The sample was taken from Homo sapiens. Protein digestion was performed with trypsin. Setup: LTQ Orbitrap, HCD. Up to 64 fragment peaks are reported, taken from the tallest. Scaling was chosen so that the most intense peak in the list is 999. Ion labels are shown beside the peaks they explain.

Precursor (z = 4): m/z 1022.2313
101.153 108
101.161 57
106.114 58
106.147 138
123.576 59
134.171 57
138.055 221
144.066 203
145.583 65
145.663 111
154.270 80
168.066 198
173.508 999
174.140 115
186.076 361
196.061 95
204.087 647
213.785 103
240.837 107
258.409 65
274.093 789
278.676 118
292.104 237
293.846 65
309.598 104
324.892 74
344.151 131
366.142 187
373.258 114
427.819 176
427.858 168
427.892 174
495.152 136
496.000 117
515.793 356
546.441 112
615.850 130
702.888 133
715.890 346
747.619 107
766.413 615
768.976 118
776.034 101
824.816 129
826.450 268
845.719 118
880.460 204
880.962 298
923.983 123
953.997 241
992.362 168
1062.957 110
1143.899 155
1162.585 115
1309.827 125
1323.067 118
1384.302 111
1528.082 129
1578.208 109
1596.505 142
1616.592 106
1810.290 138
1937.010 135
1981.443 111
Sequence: none found